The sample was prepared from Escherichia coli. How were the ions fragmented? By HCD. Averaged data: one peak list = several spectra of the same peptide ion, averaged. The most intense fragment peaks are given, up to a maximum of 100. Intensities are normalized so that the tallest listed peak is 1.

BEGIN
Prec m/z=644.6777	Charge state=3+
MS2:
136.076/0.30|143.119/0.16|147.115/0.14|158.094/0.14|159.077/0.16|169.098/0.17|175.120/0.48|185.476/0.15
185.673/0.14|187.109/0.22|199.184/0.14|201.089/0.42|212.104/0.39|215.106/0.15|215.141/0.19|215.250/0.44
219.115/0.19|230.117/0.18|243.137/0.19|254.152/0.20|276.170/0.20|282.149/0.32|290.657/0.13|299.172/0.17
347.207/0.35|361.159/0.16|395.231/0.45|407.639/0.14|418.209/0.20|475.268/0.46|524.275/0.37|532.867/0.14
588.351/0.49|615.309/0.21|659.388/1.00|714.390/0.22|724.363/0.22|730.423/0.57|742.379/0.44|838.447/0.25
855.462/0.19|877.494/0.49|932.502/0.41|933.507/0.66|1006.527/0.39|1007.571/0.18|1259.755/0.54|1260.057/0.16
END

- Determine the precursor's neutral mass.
  From (m/z − 1.00728) × 3 we get 1931.011 Da.

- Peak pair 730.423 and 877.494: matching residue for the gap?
  The spacing of 147.071 matches phenylalanine (F), whose residue mass is 147.068.

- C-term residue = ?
  The residue is arginine (R).

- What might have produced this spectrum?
    QLLES[Carbamidomethyl]NIAEFAALQATR (confidence 99%)

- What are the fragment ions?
  y6 at 659.388 | y7 at 730.423 | y5 at 588.351 | y8 at 877.494 | y1 at 175.120 | y4 at 475.268 | b6 at 742.379 | int AE at 201.089 | y3 at 347.207 | b6-H2O at 724.363 | a6 at 714.390 | y2 at 276.170 | int LE at 243.137 | int LE-CO at 215.141 | int FA at 219.115 | b7 at 855.462 | int NIA at 299.172 | y1-NH3 at 158.094